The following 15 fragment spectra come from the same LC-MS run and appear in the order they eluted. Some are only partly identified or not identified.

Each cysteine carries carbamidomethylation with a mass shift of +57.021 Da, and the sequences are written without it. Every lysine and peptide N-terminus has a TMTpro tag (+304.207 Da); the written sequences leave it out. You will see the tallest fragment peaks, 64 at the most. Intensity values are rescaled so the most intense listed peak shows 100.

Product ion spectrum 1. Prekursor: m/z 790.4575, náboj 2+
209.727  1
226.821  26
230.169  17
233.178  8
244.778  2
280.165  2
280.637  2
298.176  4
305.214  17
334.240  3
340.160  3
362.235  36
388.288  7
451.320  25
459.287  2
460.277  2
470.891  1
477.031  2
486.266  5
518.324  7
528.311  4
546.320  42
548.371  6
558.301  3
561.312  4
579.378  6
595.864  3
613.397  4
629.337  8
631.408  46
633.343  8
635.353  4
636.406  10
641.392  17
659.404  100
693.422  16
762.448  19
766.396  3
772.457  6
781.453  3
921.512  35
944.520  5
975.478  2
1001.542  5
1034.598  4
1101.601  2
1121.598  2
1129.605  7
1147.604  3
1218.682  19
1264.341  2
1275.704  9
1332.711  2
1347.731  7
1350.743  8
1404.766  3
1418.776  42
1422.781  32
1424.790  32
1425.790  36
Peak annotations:
659.40 → b4
631.41 → a4
546.32 → b3
362.24 → b1
921.51 → y6
451.32 → y1
1218.68 → y9
305.21 → whole tag
641.39 → b4-H2O
693.42 → y4
636.41 → y3
1129.61 → b9
518.32 → a3
579.38 → y2
1001.54 → b8
944.52 → b7
1034.60 → y7
561.31 → y8^2
298.18 → PSI internal
528.31 → b3-H2O
340.16 → PGGQ internal
781.45 → p-H2O^2
334.24 → a1
280.17 → PSI-H2O internal
1101.60 → a9
459.29 → b2
Best candidate: GPSIMPGGQK
Confidence: 0.99
Could also be: n/a
Share of listed intensity explained: 57%; Measured neutral mass: 1578.900 Da

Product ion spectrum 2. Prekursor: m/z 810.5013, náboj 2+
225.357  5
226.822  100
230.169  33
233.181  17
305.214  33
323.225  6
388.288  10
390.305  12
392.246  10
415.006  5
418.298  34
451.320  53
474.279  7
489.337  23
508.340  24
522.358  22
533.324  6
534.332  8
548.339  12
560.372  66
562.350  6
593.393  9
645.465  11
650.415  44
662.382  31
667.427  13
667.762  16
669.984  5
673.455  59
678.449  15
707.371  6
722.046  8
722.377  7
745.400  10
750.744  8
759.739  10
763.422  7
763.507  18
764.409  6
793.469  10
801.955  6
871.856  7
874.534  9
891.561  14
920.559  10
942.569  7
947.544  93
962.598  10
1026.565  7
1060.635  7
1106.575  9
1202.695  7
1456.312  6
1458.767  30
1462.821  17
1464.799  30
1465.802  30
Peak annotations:
947.54 → y7
560.37 → b3
673.46 → b4
451.32 → y1
418.30 → b1
305.21 → whole tag
508.34 → y2
489.34 → b2
678.45 → y4
390.31 → a1
645.47 → a4
793.47 → y5
1202.70 → y10
1060.64 → y8
942.57 → b7
474.28 → y7^2
Best candidate: IAAIPGDGIGK
Confidence: 0.99
Could also be: n/a
Share of listed intensity explained: 42%; Measured neutral mass: 1618.988 Da

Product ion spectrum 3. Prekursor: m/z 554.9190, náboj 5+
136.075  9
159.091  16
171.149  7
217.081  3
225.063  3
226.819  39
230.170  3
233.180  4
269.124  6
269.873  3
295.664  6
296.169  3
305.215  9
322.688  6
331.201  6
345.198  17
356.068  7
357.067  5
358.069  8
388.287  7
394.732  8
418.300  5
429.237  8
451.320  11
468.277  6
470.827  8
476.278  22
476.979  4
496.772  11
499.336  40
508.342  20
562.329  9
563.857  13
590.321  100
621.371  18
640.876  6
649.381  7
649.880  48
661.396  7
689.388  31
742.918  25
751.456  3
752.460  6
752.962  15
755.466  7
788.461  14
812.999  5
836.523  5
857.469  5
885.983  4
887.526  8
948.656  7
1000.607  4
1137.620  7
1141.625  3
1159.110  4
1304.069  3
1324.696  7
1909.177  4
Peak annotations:
590.32 → b3
649.88 → y7^2
499.34 → y4^2
689.39 → b4
742.92 → y8^2
476.28 → b2
508.34 → y2
621.37 → y6^2
159.09 → immonium W
788.46 → b5
563.86 → y5^2
451.32 → y1
305.22 → whole tag
562.33 → a3
887.53 → b6
470.83 → y3^2
661.40 → a4
640.88 → y7-H2O^2
857.47 → y10^2
885.98 → y11^2
1000.61 → b7
Best candidate: GNNVVVLGTQWGDEGKGK
Confidence: 0.99
Could also be: n/a
Share of listed intensity explained: 61%; Measured neutral mass: 2769.559 Da

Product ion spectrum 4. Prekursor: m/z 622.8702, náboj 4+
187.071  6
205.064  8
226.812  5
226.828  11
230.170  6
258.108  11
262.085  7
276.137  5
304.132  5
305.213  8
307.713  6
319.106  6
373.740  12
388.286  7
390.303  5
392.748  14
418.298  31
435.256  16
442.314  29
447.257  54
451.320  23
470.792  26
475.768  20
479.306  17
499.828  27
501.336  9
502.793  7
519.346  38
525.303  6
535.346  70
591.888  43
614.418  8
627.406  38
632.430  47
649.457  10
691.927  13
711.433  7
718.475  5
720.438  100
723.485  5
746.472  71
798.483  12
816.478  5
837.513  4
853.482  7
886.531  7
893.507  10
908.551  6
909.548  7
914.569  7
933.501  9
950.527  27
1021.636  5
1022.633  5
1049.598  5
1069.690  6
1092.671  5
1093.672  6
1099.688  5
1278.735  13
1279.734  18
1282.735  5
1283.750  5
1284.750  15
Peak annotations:
720.44 → y8^2
746.47 → b4
535.35 → y4^2
632.43 → b3
591.89 → y5^2
519.35 → b2
627.41 → y6^2
418.30 → b1
442.31 → y2^2
499.83 → y3^2
950.53 → b6
451.32 → y1
691.93 → y7^2
798.48 → y10^2
258.11 → GEA internal
893.51 → b5
501.34 → b2-H2O
933.50 → b6-NH3
305.21 → whole tag
205.06 → M[Oxidation]G internal
614.42 → b3-H2O
711.43 → y8-H2O^2
262.09 → NM[Oxidation] internal
886.53 → b6-CH4SO
187.07 → GE internal
319.11 → NM[Oxidation]G internal
1069.69 → y4
390.30 → a1
1049.60 → b7
718.48 → a4
304.13 → M[Oxidation]GV internal
Best candidate: ITLNM[Oxidation]GVGEAIADKK
Confidence: 0.99
Could also be: n/a
Share of listed intensity explained: 67%; Measured neutral mass: 2487.452 Da

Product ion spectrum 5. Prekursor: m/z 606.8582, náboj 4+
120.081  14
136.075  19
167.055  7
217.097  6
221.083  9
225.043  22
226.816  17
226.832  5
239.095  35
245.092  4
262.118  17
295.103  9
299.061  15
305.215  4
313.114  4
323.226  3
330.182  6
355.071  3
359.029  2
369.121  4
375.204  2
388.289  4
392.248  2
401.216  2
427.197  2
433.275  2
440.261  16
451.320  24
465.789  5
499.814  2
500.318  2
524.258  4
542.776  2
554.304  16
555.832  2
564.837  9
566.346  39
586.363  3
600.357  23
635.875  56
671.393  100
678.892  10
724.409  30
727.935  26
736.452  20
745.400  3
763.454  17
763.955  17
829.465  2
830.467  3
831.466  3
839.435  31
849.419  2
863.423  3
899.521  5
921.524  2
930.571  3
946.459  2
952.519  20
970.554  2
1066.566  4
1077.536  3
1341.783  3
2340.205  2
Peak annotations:
671.39 → b10^2
635.88 → b9^2
566.35 → y2
727.94 → b11^2
451.32 → y1
600.36 → b8^2
736.45 → y4
136.08 → immonium Y
763.96 → b12^2+i
763.45 → b12^2
564.84 → b7^2
899.52 → y5
465.79 → b5^2
305.22 → whole tag
930.57 → b5
1341.78 → b10
970.55 → y6
555.83 → b7-H2O^2
921.52 → b15-NH3^2
Best candidate: RIINEPTAAALAYGLDK
Confidence: 0.99
Could also be: n/a
Share of listed intensity explained: 51%; Measured neutral mass: 2423.404 Da

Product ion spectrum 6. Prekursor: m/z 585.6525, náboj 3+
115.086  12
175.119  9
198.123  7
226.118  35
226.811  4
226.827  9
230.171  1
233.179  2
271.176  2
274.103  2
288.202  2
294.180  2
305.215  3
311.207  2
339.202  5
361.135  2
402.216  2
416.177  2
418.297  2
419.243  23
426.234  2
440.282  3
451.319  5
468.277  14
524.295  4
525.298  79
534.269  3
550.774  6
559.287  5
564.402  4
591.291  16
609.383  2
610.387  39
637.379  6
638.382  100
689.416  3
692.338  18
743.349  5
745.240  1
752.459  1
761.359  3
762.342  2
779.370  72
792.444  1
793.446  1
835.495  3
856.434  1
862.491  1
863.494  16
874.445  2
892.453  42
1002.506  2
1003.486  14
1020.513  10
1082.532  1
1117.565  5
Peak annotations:
638.38 → b3
525.30 → b2
779.37 → y7
892.45 → y8
610.39 → a3
226.12 → PQ internal
419.24 → y3
692.34 → y6
591.29 → y5
863.49 → b5
468.28 → b1
1003.49 → y9-NH3
1020.51 → y9
175.12 → y1
198.12 → PQ-CO internal
550.77 → y10-NH3^2
1117.57 → y10
559.29 → y10^2
339.20 → IPQ internal
835.50 → a5
534.27 → y4
440.28 → a1
305.22 → whole tag
761.36 → y7-H2O
874.45 → y8-H2O
361.14 → STGD internal
271.18 → y2-NH3
274.10 → TGD internal
288.20 → y2
426.23 → PQIS internal
1002.51 → y9-H2O
762.34 → y7-NH3
402.22 → y3-NH3
Best candidate: YGIPQISTGDMLR
Confidence: 0.99
Could also be: n/a
Share of listed intensity explained: 89%; Measured neutral mass: 1753.936 Da

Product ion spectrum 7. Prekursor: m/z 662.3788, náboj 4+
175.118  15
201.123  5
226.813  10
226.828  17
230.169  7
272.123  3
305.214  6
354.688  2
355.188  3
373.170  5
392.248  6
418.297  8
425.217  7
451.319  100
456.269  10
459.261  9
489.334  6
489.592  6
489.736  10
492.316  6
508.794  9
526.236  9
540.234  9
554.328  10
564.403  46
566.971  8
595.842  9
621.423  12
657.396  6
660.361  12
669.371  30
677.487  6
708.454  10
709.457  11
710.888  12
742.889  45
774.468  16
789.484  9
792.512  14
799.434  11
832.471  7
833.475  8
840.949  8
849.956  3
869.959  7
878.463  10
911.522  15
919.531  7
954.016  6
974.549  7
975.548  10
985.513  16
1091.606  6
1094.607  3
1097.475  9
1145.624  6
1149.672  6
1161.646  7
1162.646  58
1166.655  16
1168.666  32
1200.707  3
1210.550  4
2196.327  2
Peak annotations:
451.32 → y1
564.40 → y2
742.89 → b10^2
669.37 → b9^2
774.47 → b4
985.51 → b15^2
911.52 → b5
792.51 → y4
660.36 → b9-H2O^2
799.43 → b11^2
456.27 → b5^2
878.46 → b13^2
554.33 → b7^2
595.84 → b8-H2O^2
840.95 → b12-H2O^2
418.30 → b1
869.96 → b13-NH3^2
677.49 → y3
305.21 → whole tag
373.17 → TGVD internal
201.12 → VT internal
849.96 → b12^2
272.12 → GVD internal
Best candidate: IQVEHPVTEM[Oxidation]ITGVDLIK
Confidence: 0.99
Could also be: n/a
Share of listed intensity explained: 50%; Measured neutral mass: 2645.486 Da

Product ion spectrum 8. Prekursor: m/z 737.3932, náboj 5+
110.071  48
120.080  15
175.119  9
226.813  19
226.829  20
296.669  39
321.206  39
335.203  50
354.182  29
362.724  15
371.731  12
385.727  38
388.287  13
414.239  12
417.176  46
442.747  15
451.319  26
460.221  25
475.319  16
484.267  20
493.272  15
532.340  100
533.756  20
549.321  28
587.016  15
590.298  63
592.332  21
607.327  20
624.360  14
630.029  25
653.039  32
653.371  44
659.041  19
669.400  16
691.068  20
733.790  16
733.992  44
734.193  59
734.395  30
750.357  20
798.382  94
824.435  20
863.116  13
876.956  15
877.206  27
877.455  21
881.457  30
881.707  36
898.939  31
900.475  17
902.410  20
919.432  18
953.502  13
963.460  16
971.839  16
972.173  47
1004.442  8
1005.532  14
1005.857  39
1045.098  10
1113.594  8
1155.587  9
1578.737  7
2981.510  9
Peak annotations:
532.34 → b3
798.38 → y13^2
590.30 → y9^2
734.19 → p-NH3^5+i
335.20 → b4^2
110.07 → immonium H
972.17 → y23^3+i
417.18 → PGFD internal
733.99 → p-NH3^5
296.67 → y4^2
385.73 → b5^2
734.40 → p-NH3^5+2i
354.18 → y5^2
549.32 → b11^3
460.22 → y7^2
630.03 → b13^3
592.33 → y4
902.41 → y7-NH3
607.33 → b10^2
533.76 → y8^2
484.27 → b8-H2O^2
659.04 → b14^3
919.43 → y7
669.40 → b4
475.32 → b2
971.84 → y23^3
733.79 → p-H2O^5
493.27 → b8^2
587.02 → b12^3
120.08 → immonium F
442.75 → b7^2
414.24 → b6^2
175.12 → y1
1578.74 → y13-NH3
Best candidate: GLGHTGGTLDKLESIPGFDIFPDDNRFR
Confidence: 0.99
Could also be: n/a
Share of listed intensity explained: 63%; Measured neutral mass: 3681.930 Da

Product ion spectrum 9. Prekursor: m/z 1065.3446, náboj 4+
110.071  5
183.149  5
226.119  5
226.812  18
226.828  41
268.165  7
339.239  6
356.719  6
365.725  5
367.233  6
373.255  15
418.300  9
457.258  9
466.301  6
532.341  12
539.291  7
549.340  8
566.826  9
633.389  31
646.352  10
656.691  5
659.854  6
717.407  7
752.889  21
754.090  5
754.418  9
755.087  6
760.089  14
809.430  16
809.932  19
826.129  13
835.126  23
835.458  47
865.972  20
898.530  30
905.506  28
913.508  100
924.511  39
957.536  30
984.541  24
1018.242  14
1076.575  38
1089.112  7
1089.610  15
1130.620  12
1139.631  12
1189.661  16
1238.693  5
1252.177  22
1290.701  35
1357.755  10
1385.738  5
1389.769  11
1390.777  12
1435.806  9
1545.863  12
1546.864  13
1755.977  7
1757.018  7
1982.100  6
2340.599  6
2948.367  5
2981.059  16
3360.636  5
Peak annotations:
913.51 → y9
835.46 → b21^3+i
1076.58 → y10
1290.70 → y12
633.39 → b3
898.53 → b6
835.13 → b21^3
1252.18 → b21^2
752.89 → b12^2
865.97 → b14^2
809.93 → b13^2+i
809.43 → b13^2
1189.66 → b9
1089.61 → y21-NH3^2
373.26 → y3
760.09 → b19^3
1546.86 → y15+i
1139.63 → b19^2
1130.62 → b19-H2O^2
1545.86 → y15
1390.78 → y13+i
532.34 → b2
1389.77 → y13
646.35 → y6
418.30 → b1
457.26 → y9^2
566.83 → b8^2
268.17 → PIG internal
1089.11 → b18^2
659.85 → b10^2
466.30 → PIGVV internal
367.23 → PIGV internal
226.12 → PQ internal
110.07 → immonium H
Best candidate: LNTPPAPHGEGELIVHPITPQPIGVVTIYPGISADVVR
Confidence: 0.99
Could also be: n/a
Share of listed intensity explained: 64%; Measured neutral mass: 4257.349 Da

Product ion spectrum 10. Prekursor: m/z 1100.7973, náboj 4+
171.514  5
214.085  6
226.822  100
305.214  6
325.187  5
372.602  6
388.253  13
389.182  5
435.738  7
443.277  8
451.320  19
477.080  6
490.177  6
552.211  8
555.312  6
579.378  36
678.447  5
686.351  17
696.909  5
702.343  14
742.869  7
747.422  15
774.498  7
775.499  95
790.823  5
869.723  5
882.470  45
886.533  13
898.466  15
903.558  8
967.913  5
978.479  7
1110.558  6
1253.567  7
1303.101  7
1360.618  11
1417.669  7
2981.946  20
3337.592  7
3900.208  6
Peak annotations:
775.50 → y5
882.47 → b5
579.38 → y3
451.32 → y1
686.35 → b3
388.25 → y5^2
886.53 → y6-NH3
1360.62 → b22^2
903.56 → y6
552.21 → QEFM[Oxidation] internal
1303.10 → b21^2
1253.57 → b20^2
1110.56 → b7
305.21 → whole tag
555.31 → b2
490.18 → PMM[Oxidation]N internal
678.45 → y4
325.19 → QPV internal
389.18 → M[Oxidation]IQ internal
Best candidate: YSMPVPMM[Oxidation]NIINGGEHADNNVDIQEFM[Oxidation]IQPVGAK
Confidence: 0.80
Could also be: n/a
Measured neutral mass: 4399.160 Da

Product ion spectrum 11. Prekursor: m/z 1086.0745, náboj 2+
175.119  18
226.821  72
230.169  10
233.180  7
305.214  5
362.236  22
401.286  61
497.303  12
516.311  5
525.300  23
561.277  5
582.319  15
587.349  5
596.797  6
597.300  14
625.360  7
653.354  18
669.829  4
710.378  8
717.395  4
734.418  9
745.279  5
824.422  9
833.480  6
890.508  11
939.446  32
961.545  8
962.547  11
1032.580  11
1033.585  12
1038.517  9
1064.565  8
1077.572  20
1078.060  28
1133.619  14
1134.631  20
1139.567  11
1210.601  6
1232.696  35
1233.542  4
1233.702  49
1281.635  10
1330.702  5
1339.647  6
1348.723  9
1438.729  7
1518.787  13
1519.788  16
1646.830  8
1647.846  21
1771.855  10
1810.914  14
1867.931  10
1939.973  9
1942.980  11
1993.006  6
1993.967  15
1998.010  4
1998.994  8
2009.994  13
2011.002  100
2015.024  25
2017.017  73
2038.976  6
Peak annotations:
401.29 → y3
1233.70 → y12+i
1232.70 → y12
939.45 → b7
525.30 → b2
362.24 → b1
653.35 → b4
175.12 → y1
1519.79 → y15+i
582.32 → b3
1133.62 → y11
1518.79 → y15
1033.59 → y10+i
497.30 → a2
890.51 → y8
1139.57 → b9
1032.58 → y10
1281.64 → b11
824.42 → b6
1038.52 → b8
734.42 → y6
710.38 → b5
961.55 → y9
625.36 → a4
833.48 → y7
1210.60 → b10
305.21 → whole tag
516.31 → y4
1330.70 → y13-NH3
587.35 → y5
717.40 → y6-NH3
Best candidate: GYGAGNDVTAAGVFADLLR
Confidence: 0.99
Could also be: n/a
Share of listed intensity explained: 45%; Measured neutral mass: 2170.134 Da

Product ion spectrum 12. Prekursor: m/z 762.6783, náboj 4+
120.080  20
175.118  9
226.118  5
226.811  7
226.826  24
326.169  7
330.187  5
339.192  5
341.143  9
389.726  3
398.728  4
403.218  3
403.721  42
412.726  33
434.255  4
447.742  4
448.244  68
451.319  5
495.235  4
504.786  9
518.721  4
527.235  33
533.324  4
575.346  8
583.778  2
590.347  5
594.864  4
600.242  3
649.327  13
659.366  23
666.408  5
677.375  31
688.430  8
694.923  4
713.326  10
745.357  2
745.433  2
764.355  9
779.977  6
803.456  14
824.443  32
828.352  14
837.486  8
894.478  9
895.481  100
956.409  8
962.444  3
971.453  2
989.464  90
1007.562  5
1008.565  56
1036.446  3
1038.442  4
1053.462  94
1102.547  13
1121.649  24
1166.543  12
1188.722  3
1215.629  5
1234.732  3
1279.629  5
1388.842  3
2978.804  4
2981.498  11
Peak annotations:
803.46 → b5
175.12 → y1
688.43 → b4
837.49 → y12^2
575.35 → b3
779.98 → y11^2
594.86 → y7^2
694.92 → y9^2
1188.72 → y7
1388.84 → y9
Best candidate: GNVIDPLDM[Oxidation]VDGISLPELLEKR
Confidence: 0.90
Could also be: n/a
Share of listed intensity explained: 7%; Measured neutral mass: 3046.684 Da
Likely interfering peptide: EVGSFALLIPQDLYM[Oxidation]DR/3 at m/z 763.07, with b2 533.32, b3 590.35, y4 600.24, b4 677.38, y5 713.33, b5 824.44, y6 828.35, b6 895.48, y7 956.41, b7 1008.57, y8 1053.46, b8 1121.65, y9 1166.54, b9 1234.73, y10 1279.63

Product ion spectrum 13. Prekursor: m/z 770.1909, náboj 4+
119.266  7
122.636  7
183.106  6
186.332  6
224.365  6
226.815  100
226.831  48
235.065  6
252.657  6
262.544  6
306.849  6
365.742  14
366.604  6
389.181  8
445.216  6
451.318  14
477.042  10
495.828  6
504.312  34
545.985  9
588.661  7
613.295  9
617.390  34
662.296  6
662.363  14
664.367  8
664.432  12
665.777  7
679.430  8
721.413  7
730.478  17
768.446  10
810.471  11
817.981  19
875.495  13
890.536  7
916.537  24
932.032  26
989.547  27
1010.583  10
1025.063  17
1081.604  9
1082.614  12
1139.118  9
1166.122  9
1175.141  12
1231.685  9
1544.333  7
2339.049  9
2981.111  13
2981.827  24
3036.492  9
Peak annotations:
504.31 → b2
617.39 → b3
989.55 → y14^2
932.03 → y13^2
916.54 → b6
817.98 → y11^2
730.48 → b4
1025.06 → y15^2
875.50 → y12^2
768.45 → y10^2
1139.12 → y17^2
1081.60 → y16^2
1166.12 → y18-NH3^2
721.41 → y16^3
495.83 → y5^2
Best candidate: AQLLADLADLDVLSTEDLKNRR
Confidence: 0.99
Could also be: n/a
Share of listed intensity explained: 36%; Measured neutral mass: 3076.734 Da

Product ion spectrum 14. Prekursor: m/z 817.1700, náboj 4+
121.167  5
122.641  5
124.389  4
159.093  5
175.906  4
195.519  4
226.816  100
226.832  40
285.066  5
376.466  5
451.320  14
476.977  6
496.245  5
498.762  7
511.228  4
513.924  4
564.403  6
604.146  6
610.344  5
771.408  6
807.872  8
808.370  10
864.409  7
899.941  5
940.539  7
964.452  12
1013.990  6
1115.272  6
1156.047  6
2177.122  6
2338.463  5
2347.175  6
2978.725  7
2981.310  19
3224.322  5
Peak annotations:
451.32 → y1
964.45 → b17^2
808.37 → b14^2+i
807.87 → b14^2
864.41 → b15^2
498.76 → b8^2
940.54 → y5
1013.99 → b18^2
564.40 → y2
771.41 → b5
899.94 → b16^2
159.09 → immonium W
Best candidate: ANSGHPGAPMGM[Oxidation]ADIAEVLWNDFLK
Confidence: 0.50
Could also be: ANSGHPGAPM[Oxidation]GMADIAEVLWNDFLK - 0.40
Measured neutral mass: 3264.651 Da

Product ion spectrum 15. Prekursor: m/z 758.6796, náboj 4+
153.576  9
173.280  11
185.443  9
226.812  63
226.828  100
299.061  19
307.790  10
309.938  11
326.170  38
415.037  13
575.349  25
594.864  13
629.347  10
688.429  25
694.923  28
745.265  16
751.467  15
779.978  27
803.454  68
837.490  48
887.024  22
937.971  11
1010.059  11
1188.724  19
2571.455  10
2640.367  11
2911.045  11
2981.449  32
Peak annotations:
803.45 → b5
837.49 → y12^2
326.17 → IDP internal
694.92 → y9^2
779.98 → y11^2
688.43 → b4
575.35 → b3
887.02 → y13^2
1188.72 → y7
751.47 → y10^2
594.86 → y7^2
1010.06 → y15^2
Best candidate: GNVIDPLDMVDGISLPELLEKR
Confidence: 0.90
Could also be: n/a
Share of listed intensity explained: 49%; Measured neutral mass: 3030.689 Da

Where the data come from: Protein cleavage by trypsin. Which instrument? Orbitrap Fusion Lumos.